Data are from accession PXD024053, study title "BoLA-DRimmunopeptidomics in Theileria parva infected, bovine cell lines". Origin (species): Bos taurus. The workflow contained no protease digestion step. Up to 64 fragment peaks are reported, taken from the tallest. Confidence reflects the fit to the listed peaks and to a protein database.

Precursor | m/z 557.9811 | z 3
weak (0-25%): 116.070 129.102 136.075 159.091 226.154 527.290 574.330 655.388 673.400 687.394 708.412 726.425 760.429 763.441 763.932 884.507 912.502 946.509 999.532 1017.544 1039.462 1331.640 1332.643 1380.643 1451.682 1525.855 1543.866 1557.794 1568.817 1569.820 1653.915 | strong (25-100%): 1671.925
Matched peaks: 159.091 = immonium W, 527.290 = b5+, 574.330 = y5+, 655.388 = b6+, 673.400 = y6+, 708.412 = b7-H2O+, 726.425 = b7+, 760.429 = y7+, 884.507 = a8+, 912.502 = b8+, 946.509 = y8+, 999.532 = b9+, 1017.544 = y9+, 1525.855 = b14+, 1671.925 = precursor+
Candidate peptides: {"GERALKAWSVARLSQ": 0.99}
Error: -0.1 ppm
Protein match: Albumin (ALB, P02769)
Protein positions: 230-244
Measured neutral mass: 1670.921 Da